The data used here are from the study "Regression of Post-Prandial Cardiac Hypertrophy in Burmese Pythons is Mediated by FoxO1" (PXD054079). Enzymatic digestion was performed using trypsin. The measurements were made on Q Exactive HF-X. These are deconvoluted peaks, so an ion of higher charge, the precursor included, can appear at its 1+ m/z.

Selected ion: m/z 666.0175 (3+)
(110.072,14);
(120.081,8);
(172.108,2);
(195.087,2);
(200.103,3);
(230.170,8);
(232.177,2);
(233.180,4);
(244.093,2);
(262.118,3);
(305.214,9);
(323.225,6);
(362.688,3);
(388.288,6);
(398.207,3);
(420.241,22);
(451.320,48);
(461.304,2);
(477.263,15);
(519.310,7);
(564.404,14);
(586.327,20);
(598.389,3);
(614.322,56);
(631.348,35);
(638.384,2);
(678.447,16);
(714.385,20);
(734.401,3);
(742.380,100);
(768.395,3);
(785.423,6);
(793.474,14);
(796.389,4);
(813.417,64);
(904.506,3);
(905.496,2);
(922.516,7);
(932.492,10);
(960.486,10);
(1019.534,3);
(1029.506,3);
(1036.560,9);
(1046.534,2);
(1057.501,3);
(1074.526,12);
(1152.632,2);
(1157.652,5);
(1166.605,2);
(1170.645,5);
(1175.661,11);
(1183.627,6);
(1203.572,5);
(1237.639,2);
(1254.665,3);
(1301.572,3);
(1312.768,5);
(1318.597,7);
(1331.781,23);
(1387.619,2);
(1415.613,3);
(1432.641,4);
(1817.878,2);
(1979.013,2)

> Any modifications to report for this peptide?
Yes. Reportable: a TMTpro tag on the N-terminus, deamidation on N1 and a TMTpro tag on K12.

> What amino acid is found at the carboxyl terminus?
That is lysine (K).

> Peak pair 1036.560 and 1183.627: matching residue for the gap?
A residue mass of 147.068, that of phenylalanine (F), matches the observed gap of 147.067.

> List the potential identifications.
[TMTpro]-N[Deamidated]GHQAFNEDNLK[TMTpro]
Confidence: near certain

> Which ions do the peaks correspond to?
110.072 → imm H
120.081 → imm F
172.108 → int. QA-CO
195.087 → int. GH
200.103 → int. QA
244.093 → int. NE
262.118 → int. FN
305.214 → whole tag
362.688 → b4-H2O²⁺
398.207 → b5-H2O²⁺
420.241 → b1
451.320 → y1
477.263 → b2
564.404 → y2
586.327 → a3
614.322 → b3
678.447 → y3
714.385 → a4
742.380 → b4
785.423 → a5
793.474 → y4
796.389 → b5-NH3
813.417 → b5
904.506 → y5-H2O
905.496 → y5-NH3
922.516 → y5
932.492 → a6
960.486 → b6
1019.534 → y6-NH3
1036.560 → y6
1046.534 → a7
1057.501 → b7-NH3
1074.526 → b7
1166.605 → y7-NH3
1183.627 → y7
1203.572 → b8
1237.639 → y8-NH3
1254.665 → y8
1301.572 → b9-NH3
1318.597 → b9
1415.613 → b10-NH3
1432.641 → b10

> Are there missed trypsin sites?
No.

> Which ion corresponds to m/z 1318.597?
The m/z 1318.597 peak is b9, meaning the first 9 residues (NGHQAFNED), charge 1+.

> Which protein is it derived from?
Ragulator complex protein LAMTOR2 (LAMTOR2, A0A9F2WJN5), residues 37 to 48.

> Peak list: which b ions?
b1, b2, b3, b4, b5, b6, b7, b8, b9 and b10.